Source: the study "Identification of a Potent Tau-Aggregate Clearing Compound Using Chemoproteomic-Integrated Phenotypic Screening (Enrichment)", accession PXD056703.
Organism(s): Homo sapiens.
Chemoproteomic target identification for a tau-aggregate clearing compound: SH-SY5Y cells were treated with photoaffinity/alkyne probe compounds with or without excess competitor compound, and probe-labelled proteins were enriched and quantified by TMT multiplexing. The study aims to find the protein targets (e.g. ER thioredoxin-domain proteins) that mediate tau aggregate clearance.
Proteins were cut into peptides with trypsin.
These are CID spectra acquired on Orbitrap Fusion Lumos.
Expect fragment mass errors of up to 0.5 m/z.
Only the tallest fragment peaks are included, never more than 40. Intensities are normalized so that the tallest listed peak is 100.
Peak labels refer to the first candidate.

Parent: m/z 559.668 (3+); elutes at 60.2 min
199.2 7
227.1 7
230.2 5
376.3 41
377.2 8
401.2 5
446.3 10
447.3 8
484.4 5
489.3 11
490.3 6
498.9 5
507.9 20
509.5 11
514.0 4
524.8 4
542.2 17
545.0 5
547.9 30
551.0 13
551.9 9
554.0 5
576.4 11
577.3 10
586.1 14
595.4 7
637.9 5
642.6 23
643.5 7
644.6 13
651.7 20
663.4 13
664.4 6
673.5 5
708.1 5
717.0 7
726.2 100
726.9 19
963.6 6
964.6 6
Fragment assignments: {"376.3": "y1", "489.3": "y2", "576.4": "y3", "663.4": "y4", "509.5": "y8(2+)", "644.6": "y10(2+)", "726.2": "y11(2+)", "227.1": "b2", "507.9": "b9(2+)", "551.0": "b10(2+)", "651.7": "b12(2+)", "717.0": "y11-H2O(2+)", "498.9": "b9-H2O(2+)", "586.1": "b11-H2O(2+)", "199.2": "a2", "377.2": "y1 isotope", "664.4": "y4 isotope"}
Top candidate: LLYNRPGTVSSLK(tmt)
Reliability: 99%
Modified residues: a TMT 6/10/11-plex tag on K13; Calculated mass: 1675.9824 Da; Bond coverage: 7 of 12; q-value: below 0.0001; From protein: Protein DEK (DEK, P35659); Species: Homo sapiens; Precursor neutral mass: 1675.982 Da